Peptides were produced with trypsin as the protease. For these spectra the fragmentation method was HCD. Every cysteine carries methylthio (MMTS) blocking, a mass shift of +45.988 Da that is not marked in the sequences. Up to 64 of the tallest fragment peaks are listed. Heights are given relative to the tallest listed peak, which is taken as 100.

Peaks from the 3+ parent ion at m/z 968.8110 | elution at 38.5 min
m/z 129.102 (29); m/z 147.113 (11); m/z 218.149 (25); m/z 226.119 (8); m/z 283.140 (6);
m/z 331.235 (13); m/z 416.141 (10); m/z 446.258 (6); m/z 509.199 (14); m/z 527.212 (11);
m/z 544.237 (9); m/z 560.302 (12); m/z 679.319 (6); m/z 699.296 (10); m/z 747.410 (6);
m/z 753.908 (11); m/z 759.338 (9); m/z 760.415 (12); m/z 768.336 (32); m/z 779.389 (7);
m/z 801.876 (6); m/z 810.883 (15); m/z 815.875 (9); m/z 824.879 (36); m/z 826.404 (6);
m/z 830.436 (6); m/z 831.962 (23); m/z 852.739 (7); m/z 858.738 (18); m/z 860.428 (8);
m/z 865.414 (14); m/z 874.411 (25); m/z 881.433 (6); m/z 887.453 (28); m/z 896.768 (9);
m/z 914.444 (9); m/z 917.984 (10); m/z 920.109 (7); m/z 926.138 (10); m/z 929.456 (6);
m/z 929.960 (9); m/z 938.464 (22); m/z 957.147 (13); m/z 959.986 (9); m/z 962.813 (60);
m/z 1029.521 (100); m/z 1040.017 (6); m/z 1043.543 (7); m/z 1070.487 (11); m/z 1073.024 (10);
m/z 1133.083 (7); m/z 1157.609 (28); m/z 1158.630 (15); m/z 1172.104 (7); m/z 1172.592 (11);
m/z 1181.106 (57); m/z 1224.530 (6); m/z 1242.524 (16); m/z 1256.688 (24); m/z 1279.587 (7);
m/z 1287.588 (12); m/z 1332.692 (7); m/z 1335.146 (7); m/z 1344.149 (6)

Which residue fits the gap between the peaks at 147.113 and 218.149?
Difference 71.036, in line with alanine (A) (residue mass 71.037).

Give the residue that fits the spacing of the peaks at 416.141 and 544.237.
The peaks are 128.096 apart, matching lysine (K) with residue mass 128.095.

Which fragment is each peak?
147.113 y1 +K; 218.149 y2 +A; 331.235 y3 +I; 446.258 y4 +D; 560.302 y5 +N; 760.415 y7 +TV; 1029.521 y10 +PGD; 1157.609 y11 +K; 1256.688 y12 +V; 831.962 y16²⁺; 917.984 y18²⁺ +GN[Deamidated]; 1040.017 y20²⁺ +ED; 1181.106 y23²⁺ +PGK; 416.141 b4; 544.237 b5 +K; 826.404 b8 +PGK; 1070.487 b10 +ED; 1242.524 b12 +GN[Deamidated]; 824.879 b16²⁺; 874.411 b17²⁺ +V; 938.464 b18²⁺ +K; 1073.024 b21²⁺ +PGD; 1287.588 b25²⁺; 1344.149 b26²⁺ +I; 129.102 y1-H2O; 914.444 y9-H2O; 1172.104 y23-H2O²⁺; 1172.592 y23-NH3²⁺; 527.212 b5-NH3; 1224.530 b12-H2O; 815.875 b16-H2O²⁺; 865.414 b17-H2O²⁺; 929.456 b18-H2O²⁺; 929.960 b18-NH3²⁺; 1335.146 b26-H2O²⁺; 962.813 parent-H2O³⁺

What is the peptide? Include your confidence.
EDGNKPGKEDGN[Deamidated]GIHVVKPGDTVNDIAK
ID confidence: 0.98

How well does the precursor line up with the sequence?
Expected m/z 968.8160; deviation -5.1 ppm.

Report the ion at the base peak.
The ion y10 accounts for m/z 1029.521: the last 10 residues (PGDTVNDIAK), charge 1+.

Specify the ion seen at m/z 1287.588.
The identity of the m/z 1287.588 peak is b25²⁺: the first 25 residues (EDGNKPGKEDGNGIHVVKPGDTVND), charge 2+.

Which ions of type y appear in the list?
y1, y2, y3, y4, y5, y7, y10, y11, y12, y16, y18, y20 and y23.